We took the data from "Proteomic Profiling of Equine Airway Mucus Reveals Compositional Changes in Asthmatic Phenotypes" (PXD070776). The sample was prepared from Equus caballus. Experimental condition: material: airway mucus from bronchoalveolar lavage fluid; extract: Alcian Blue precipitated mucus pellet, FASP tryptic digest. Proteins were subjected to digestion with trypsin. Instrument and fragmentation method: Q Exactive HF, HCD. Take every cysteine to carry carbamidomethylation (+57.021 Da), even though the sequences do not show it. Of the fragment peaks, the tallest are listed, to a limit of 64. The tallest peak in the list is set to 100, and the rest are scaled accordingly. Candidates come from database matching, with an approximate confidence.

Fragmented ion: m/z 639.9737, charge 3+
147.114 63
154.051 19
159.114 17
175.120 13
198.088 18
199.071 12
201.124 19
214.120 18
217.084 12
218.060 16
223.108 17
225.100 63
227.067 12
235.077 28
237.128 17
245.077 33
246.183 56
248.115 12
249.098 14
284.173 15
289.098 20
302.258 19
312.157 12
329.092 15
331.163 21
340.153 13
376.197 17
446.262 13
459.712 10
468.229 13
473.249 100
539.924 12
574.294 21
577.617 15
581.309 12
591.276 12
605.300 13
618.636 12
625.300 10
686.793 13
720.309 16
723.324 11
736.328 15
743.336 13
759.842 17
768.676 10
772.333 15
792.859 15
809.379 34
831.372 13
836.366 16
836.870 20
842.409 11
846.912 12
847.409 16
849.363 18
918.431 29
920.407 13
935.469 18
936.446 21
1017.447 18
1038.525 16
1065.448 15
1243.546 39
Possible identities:
1. SM[+15.9949]VNVKPEPAEESEEAR: 90%
Chemical formula: C78H128N22O32S
Error: +10.8 ppm
Intensity explained: 16%
Backbone bonds with an ion: 9 of 16
From protein: Hsp90 co-chaperone Cdc37 (CDC37, A0A9L0S7L3)
Position in protein: 214-230
Observed mass: 1916.899 Da
Marked peaks: 175.120 -> y1, 235.077 -> b2, 591.276 -> y5, 618.636 -> parent-CH4SO+++, 720.309 -> y6, 836.870 -> b15++, 842.409 -> y15++, 849.363 -> y7, 920.407 -> y8, 1017.447 -> y9, 1243.546 -> y11